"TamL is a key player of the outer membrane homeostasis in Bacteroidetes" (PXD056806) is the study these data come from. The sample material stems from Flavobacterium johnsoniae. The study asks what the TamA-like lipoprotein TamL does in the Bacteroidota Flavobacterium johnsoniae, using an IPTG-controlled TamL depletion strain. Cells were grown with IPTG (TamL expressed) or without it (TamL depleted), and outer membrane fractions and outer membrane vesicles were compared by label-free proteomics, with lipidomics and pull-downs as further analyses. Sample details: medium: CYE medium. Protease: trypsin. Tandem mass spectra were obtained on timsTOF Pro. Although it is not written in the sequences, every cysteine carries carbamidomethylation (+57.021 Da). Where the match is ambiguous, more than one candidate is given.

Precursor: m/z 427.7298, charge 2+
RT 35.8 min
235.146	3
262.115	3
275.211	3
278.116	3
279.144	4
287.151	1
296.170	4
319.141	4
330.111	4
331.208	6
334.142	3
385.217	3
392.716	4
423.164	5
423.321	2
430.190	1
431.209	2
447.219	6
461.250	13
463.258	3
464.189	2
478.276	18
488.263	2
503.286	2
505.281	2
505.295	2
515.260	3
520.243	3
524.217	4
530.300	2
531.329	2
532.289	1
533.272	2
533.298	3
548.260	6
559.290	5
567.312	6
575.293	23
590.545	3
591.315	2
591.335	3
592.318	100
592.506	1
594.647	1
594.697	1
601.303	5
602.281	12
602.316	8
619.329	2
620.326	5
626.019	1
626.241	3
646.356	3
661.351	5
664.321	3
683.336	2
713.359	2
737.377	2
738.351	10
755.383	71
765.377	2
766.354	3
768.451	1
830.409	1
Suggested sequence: VYNFGVR - almost certain, 99%
Chemical formula: C40H59N11O10; Calculated mass: 853.4446 Da; Matched intensity: 60%; Bonds covered: 4 of 6; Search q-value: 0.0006; Protein match: NAD(P)H dehydrogenase (Quinone) (Fjoh_4532, A5FB81); Observed mass: 853.445 Da; Order taken from the database: G5-R7
Matched peaks:
235.146	3 <a2>
262.115	3 <?>
275.211	3 <?>
278.116	3 <int YN>
279.144	4 <?>
287.151	1 <?>
296.170	4 <?>
319.141	4 <int NFG>
330.111	4 <?>
331.208	6 <y3>
334.142	3 <?>
385.217	3 <?>
392.716	4 <?>
423.164	5 <?>
423.321	2 <?>
430.190	1 <?>
431.209	2 <?>
447.219	6 <?>
461.250	13 <y4-NH3>
463.258	3 <?>
464.189	2 <?>
478.276	18 <y4>
488.263	2 <?>
503.286	2 <?>
505.281	2 <?>
505.295	2 <?>
515.260	3 <?>
520.243	3 <?>
524.217	4 <?>
530.300	2 <?>
531.329	2 <?>
532.289	1 <?>
533.272	2 <?>
533.298	3 <?>
548.260	6 <?>
559.290	5 <?>
567.312	6 <?>
575.293	23 <y5-NH3>
590.545	3 <?>
591.315	2 <?>
591.335	3 <?>
592.318	100 <y5>
592.506	1 <?>
594.647	1 <?>
594.697	1 <?>
601.303	5 <?>
602.281	12 <?>
602.316	8 <?>
619.329	2 <?>
620.326	5 <?>
626.019	1 <?>
626.241	3 <?>
646.356	3 <?>
661.351	5 <?>
664.321	3 <?>
683.336	2 <?>
713.359	2 <?>
737.377	2 <?>
738.351	10 <y6-NH3>
755.383	71 <y6>
765.377	2 <?>
766.354	3 <?>
768.451	1 <?>
830.409	1 <?>
Looks chimeric with: RVEFSITANDK, charge 3, m/z 427.23; its peaks: b3 385.217, y4 447.219, b4 532.289, y6 661.351